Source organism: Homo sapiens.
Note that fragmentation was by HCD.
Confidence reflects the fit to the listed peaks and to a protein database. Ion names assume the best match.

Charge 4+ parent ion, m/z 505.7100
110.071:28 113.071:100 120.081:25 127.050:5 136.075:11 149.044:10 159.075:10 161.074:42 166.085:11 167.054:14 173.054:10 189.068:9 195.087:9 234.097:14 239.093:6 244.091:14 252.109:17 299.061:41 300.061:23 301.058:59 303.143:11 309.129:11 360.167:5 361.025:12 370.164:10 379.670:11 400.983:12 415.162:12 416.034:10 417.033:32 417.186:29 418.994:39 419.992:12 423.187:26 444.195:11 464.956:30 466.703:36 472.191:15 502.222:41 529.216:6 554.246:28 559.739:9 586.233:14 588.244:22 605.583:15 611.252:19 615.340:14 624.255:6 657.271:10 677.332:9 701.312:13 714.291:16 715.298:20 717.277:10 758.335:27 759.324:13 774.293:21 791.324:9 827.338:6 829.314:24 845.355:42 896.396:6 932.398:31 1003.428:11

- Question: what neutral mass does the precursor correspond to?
  2018.811 Da. Working: subtract the proton mass 1.00728 from the m/z, then multiply by 4.

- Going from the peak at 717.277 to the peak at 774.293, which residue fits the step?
  Subtraction gives 57.016, which matches the residue mass of glycine (G) (57.021).

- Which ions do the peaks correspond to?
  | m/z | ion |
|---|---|
| 110.07 | H immonium |
| 120.08 | F immonium |
| 136.08 | Y immonium |
| 159.08 | int AS |
| 161.07 | a2 |
| 166.09 | y1 |
| 173.05 | int GD |
| 189.07 | b2 |
| 195.09 | int GH |
| 244.09 | int AGD |
| 252.11 | int GGH |
| 303.14 | y2 |
| 309.13 | int GGHG |
| 360.17 | y3 |
| 379.67 | y7 2+ |
| 417.19 | y4 |
| 423.19 | y8 2+ |
| 466.70 | y9 2+ |
| 502.22 | y10 2+ |
| 554.25 | y5 |
| 559.74 | y11 2+ |
| 588.24 | y12 2+ |
| 611.25 | y20 3+ |
| 701.31 | y6 |
| 717.28 | b8 |
| 758.34 | y7 |
| 774.29 | b9 |
| 845.36 | y8 |
| 932.40 | y9 |
| 1003.43 | y10 |

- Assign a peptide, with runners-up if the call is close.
  1. GMGGHGYGGAGDASSGFHGGHF, 0.99

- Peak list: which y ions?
  y1, y2, y3, y4, y5, y6, y7, y8, y9, y10, y11, y12 and y20.